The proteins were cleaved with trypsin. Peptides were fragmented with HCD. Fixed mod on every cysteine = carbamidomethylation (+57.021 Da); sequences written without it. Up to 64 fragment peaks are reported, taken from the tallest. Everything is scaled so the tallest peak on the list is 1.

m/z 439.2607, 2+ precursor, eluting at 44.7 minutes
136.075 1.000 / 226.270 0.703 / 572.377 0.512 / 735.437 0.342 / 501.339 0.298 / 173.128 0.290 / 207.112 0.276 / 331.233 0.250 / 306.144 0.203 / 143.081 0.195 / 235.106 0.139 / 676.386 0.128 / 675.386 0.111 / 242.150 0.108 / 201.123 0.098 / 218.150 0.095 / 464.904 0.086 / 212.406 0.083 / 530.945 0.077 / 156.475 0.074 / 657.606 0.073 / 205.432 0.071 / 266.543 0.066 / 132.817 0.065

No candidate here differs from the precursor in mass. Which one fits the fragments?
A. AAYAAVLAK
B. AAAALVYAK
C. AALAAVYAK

Answer: A, AAYAAVLAK. Count the b and y ions that match: 7 for A, 3 for B and 3 for C.

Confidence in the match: 0.99
Peaks accounted for: [(136.08, "Imm-Y"), (143.08, "b2"), (201.12, "y2-NH3"), (207.11, "int. AY-CO"), (218.15, "y2"), (235.11, "int. AY"), (242.15, "int. AAV"), (306.14, "b3"), (331.23, "y3"), (501.34, "y5"), (572.38, "y6"), (735.44, "y7")]